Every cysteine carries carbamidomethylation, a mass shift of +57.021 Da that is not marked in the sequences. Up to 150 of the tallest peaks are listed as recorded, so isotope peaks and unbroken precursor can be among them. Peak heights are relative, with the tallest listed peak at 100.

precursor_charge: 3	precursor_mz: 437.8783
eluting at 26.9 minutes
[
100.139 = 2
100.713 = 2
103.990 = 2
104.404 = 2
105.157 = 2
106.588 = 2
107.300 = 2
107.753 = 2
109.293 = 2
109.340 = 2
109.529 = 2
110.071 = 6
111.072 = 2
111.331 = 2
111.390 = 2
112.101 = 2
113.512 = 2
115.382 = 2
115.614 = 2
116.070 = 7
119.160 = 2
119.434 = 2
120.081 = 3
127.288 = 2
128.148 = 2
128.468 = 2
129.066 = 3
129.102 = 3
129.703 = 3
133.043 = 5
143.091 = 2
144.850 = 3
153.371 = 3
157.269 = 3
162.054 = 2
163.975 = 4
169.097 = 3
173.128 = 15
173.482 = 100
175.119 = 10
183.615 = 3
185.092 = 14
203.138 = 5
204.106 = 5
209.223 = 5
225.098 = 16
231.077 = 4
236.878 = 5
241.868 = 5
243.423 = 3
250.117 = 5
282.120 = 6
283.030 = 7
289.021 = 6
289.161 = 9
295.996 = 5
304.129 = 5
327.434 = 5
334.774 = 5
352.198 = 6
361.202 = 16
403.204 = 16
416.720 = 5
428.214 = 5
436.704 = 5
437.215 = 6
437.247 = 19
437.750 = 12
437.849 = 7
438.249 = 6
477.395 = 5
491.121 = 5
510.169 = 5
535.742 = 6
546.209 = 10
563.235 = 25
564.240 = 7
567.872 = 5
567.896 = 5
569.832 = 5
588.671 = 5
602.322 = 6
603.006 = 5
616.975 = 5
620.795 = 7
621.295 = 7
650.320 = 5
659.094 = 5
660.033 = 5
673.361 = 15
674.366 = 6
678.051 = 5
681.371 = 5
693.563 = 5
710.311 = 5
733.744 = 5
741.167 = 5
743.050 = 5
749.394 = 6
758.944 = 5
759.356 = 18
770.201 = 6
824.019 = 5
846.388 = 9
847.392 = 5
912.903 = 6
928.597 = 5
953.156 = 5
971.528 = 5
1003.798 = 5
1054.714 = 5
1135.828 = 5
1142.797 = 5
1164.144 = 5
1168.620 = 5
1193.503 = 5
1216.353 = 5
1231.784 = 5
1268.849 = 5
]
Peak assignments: y1 +R (175.119), y3 +GG (289.161), y4 +N (403.204), y5 +C (563.235), y5^2 (282.120), y7 +PV (759.356), y8 +S (846.388), y10^2 +SH (535.742), y12^2 +GL (620.795), b2 +AG (129.066), b7 (650.320), b8 +V (749.394), y5-NH3 (546.209), imm(H) (110.071), imm(C(cam)) (133.043), y5 isotope (564.240), y12^2 isotope (621.295), y8 isotope (847.392)
Call: AGLSHSPVCNGGR (confident, 99%)
Modifications: only the fixed ones
Precursor error: -1.4 ppm
Bond coverage: 10 of 12
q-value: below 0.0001
Neutral mass: 1310.613 Da

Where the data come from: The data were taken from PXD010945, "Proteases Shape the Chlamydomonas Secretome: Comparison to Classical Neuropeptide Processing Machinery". The sample was obtained from Chlamydomonas reinhardtii. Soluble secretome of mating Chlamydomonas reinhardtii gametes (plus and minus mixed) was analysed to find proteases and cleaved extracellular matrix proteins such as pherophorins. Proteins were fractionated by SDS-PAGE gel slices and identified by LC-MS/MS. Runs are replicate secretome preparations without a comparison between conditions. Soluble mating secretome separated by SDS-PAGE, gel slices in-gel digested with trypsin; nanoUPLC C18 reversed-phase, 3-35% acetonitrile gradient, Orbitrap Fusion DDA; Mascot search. Experimental condition: material: soluble secretome of mating gametes; extract: SDS-PAGE gel slice, tryptic digest. Proteins were proteolysed with trypsin. Instrument: Orbitrap Fusion; fragmentation: HCD.